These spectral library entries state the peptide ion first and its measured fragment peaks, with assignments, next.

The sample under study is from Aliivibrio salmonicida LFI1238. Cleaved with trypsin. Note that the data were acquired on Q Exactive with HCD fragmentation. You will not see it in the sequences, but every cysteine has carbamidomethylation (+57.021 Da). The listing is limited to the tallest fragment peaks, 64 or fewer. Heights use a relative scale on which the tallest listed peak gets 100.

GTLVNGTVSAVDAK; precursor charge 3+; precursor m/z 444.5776
96.045 7.7
101.071 8.2
102.055 8.8
110.071 23.2
113.071 16.7
120.081 34.6
129.102 90.2 y1-H2O
130.086 28.9 y1-NH3
131.082 55.2 a2
136.076 37.2
141.066 7.9 b2-H2O
143.118 15.3 AV-CO internal
147.113 54.4 y1
149.045 14.5
157.133 7.7
159.076 43.7 b2
159.092 5.8
159.112 9.0 VS-CO internal
167.055 6.2
169.097 7.1 VS-H2O internal
171.113 6.3 AV internal
173.129 7.3
175.119 13.3
183.113 8.2
185.165 100.0 LV-CO internal
186.124 6.7
187.108 6.6 VS internal
187.144 7.6
200.139 13.4 y2-H2O
201.123 59.9 y2-NH3
204.134 5.8
213.160 32.3 LV internal
215.102 5.5 VD internal
218.150 83.1 y2
228.098 5.6
229.118 6.8
240.134 6.4 GTV-H2O internal
254.150 25.8 b3-H2O
255.109 9.8
258.145 7.8 GTV internal
260.197 6.6
271.140 5.5 VNG internal
272.160 9.7 b3
283.141 6.1
286.139 10.0 AVD internal
317.218 6.3
333.176 27.4 y3
340.124 7.3
341.018 15.5
359.028 55.5
371.228 7.8 b4
373.171 5.8 SAVD internal
432.246 19.3 y4
441.216 6.4
454.266 19.3
503.282 17.8 y5
511.779 26.8
561.315 11.5
590.315 56.3 y6
642.346 5.9
659.371 15.7
689.381 11.3 y7
722.404 8.6
1022.548 7.1
Chance of being right: 99%

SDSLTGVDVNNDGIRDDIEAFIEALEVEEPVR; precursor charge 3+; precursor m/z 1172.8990
243.134 16.4 IE internal
258.145 12.3 TGV internal
261.159 9.0 FI internal
272.087 57.7 b3-H2O
284.160 14.2 SLT-H2O internal
286.139 13.0 DGI internal
290.098 59.9 b3
302.171 13.7 SLT internal
314.171 15.7 VDV internal
341.182 10.9
354.213 19.5 y3-NH3
357.177 22.3
358.212 8.7
371.240 88.6 y3
373.172 14.8 TGVD internal
385.171 23.7 b4-H2O
403.182 9.2 b4
440.250 9.8
468.209 11.4
482.272 13.4 y4-H2O
486.219 19.0 b5-H2O
500.283 79.0 y4
504.230 23.1 b5
525.231 13.6
543.241 19.8 b6-H2O
557.267 9.2
561.251 9.4 b6
629.327 51.0 y5
642.309 18.7 b7-H2O
660.319 16.5 b7
728.393 80.0 y6
799.393 10.1
839.425 13.4 y7-H2O
857.436 93.2 y7
970.520 78.7 y8
999.451 9.9 b19-H2O^2+
1041.558 91.7 y9
1114.472 13.9
1142.492 8.7
1150.592 54.7 y20^2+
1170.600 100.0 y10
1213.542 11.3
1260.659 29.2
1265.625 11.6
1270.569 10.7
1283.683 64.2 y11
1322.148 27.3 y23^2+
1356.598 14.6
1371.694 21.0 y24^2+
1372.184 44.6 y24^2+ M+1
1420.688 10.9 y25-NH3^2+
1427.644 13.3
1429.196 63.6 y25^2+
1430.719 58.1
1431.755 28.4
1478.728 13.1 y26^2+
1498.731 10.4 y27-NH3^2+
1501.790 26.4 y13
1507.240 43.6 y27^2+
1507.743 93.7 y27^2+ M+1
1557.763 33.0 y28^2+
1584.738 9.4
1630.830 13.9 y14
1743.918 17.7 y15
Chance of being right: 90%

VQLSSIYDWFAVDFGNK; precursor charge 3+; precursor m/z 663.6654
137.079 2.4
143.118 6.9 AV-CO internal
147.113 7.6 y1
159.092 100.0 immonium W
170.060 7.1
171.113 6.3 AV internal
171.149 2.4
173.128 7.5 LS-CO internal
175.119 5.2
183.113 2.5 LS-H2O internal
185.165 2.5
187.087 9.4
191.118 8.3 FA-CO internal
197.129 2.5
199.144 2.4
199.180 2.7
200.140 2.7 a2
201.123 11.0 LS internal
211.108 11.0 b2-NH3
219.113 11.1 FA internal
225.123 4.7
226.118 11.5
227.176 2.3
228.134 42.9 b2
235.108 7.9 DF-CO internal
242.150 8.2 QL internal
244.129 7.4 y2-NH3
252.134 5.5
261.156 14.5 y2
263.102 6.0 DF internal
270.145 11.5 LSS-H2O internal
274.119 5.9 DW-CO internal
279.098 11.1 YD internal
283.140 7.6
284.103 4.0
286.140 7.3 AVD internal
288.155 4.1 LSS internal
296.196 3.5
301.150 4.2 y3-NH3
302.113 10.5 DW internal
306.160 5.9
311.171 4.4 QLS-H2O internal
318.177 20.1 y3
320.124 6.4 DFG internal
329.182 4.5 QLS internal
341.219 12.9 b3
383.230 5.2
419.192 2.5 VDFG internal
433.209 4.5 FAVD internal
435.149 2.4
448.219 4.9 y4-NH3
465.179 2.6 YDW internal
465.246 40.9 y4
479.260 2.4
580.272 28.2 y5
610.357 8.4 b6-H2O
616.340 10.3
628.366 7.0 b6
679.339 27.6 y6
729.425 5.7
750.378 49.0 y7
897.446 23.6 y8
906.457 7.5 b8
1083.521 2.4 y9
Chance of being right: 99%